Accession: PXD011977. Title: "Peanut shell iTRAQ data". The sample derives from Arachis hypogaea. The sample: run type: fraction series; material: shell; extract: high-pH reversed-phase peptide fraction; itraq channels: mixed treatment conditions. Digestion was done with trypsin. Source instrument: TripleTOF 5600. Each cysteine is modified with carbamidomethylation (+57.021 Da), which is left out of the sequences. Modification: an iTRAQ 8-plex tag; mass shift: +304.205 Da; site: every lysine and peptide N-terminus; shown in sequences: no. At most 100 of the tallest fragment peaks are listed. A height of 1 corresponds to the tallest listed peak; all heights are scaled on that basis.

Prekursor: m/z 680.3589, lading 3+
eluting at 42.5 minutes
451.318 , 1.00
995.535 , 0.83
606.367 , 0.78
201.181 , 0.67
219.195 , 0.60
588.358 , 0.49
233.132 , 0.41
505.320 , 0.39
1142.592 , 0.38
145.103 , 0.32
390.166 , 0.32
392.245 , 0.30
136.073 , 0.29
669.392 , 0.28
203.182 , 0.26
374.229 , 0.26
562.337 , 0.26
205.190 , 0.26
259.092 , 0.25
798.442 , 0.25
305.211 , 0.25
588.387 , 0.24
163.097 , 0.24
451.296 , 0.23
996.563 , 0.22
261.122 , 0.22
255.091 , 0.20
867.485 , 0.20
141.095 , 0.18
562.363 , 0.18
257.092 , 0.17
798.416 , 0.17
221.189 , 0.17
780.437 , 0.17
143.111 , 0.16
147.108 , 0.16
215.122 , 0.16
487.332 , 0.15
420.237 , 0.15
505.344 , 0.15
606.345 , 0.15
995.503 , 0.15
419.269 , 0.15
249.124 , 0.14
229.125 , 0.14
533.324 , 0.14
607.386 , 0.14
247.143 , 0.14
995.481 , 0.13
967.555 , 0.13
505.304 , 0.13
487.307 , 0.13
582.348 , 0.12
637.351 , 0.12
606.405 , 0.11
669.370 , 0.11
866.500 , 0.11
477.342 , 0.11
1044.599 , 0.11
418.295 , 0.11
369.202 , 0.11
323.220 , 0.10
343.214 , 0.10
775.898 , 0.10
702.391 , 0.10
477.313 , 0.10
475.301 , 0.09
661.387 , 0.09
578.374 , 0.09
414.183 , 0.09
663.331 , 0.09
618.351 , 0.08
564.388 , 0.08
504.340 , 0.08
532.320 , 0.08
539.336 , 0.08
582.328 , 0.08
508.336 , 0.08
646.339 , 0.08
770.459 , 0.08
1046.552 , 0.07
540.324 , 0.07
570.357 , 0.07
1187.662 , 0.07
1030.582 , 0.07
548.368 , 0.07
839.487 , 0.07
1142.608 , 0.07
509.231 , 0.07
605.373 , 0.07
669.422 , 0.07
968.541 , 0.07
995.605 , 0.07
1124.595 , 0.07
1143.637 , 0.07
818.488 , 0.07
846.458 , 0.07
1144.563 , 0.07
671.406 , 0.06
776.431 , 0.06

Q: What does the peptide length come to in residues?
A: 12 residues in total.

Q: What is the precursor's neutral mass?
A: The m/z less the proton mass (1.00728), all multiplied by 3, is 2038.055 Da.

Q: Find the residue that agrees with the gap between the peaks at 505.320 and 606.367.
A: For a gap of 101.047, the match is threonine (T), with residue mass 101.048.

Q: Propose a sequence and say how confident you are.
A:
- SLTPYEFVESMK: high, 99%

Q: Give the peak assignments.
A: 451.318 = y1, 582.348 = y2, 669.392 = y3, 798.442 = y4, 392.245 = b1, 505.320 = b2, 606.367 = b3, 866.500 = b5, 995.535 = b6, 1142.608 = b7, 780.437 = y4-H2O, 588.358 = b3-H2O, 1124.595 = b7-H2O, 477.342 = a2, 578.374 = a3, 390.166 = internal-PYE, 136.073 = immonium Y, 305.211 = cleaved tag